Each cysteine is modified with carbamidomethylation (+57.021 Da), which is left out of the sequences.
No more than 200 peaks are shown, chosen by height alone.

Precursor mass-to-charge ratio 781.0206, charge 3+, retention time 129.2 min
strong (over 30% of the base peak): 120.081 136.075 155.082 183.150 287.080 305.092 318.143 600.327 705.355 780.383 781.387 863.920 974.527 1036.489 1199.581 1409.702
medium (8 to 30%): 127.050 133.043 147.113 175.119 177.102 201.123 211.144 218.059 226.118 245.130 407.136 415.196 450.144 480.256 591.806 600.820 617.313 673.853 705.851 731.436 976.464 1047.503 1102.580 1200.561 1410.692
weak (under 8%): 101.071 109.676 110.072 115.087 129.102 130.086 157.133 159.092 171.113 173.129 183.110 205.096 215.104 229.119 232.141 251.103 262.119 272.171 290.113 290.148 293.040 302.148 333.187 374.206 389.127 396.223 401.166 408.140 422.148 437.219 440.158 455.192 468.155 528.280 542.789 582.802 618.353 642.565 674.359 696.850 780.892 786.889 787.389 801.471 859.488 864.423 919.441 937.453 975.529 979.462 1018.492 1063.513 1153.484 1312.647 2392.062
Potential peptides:
#1 CGSYFPGYPIYGTNFHGTFR - almost certain
Calculated mass: 2340.0422 Da
Explained intensity: 54%
Cleavages seen: 13 of 19
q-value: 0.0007
Species: Homo sapiens
Neutral mass: 2340.040 Da
Order not fixed by the main ion series: C1-G2, P6-G7, T13-F15, G17-F19
Fragment ions:
imm H 110.072
imm F 120.081
a1 133.043
imm Y 136.075
PG internal 155.082
y1 175.119
PI-CO internal 183.150
PI internal 211.144
b2 218.059
FP internal 245.130
SY internal 251.103
NF internal 262.119
b3-H2O 287.080
FPG internal 302.148
b3 305.092
PGY internal 318.143
YPI internal 374.206
PGYP internal 415.196
a4 440.158
b4-H2O 450.144
GSYF internal 455.192
b4 468.155
y4 480.256
PGYPI internal 528.280
y5 617.313
y12-NH3 2+ 696.850
y12 2+ 705.355
y12 2+ iso1 705.851
y13 2+ 786.889
y13 2+ iso1 787.389
y15 2+ 863.920
y15 2+ iso1 864.423
y16 2+ 937.453
y8 979.462
y9-H2O 1018.492
y9 1036.489
y10 1199.581
y11 1312.647
y12 1409.702

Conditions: Taxon: Homo sapiens. Sample details: material: tumor tissue; clinical group: adamantinomatous craniopharyngioma. Enzyme used for proteolysis: trypsin. The fragmentation method was HCD, and the measurements were made on Q Exactive Plus.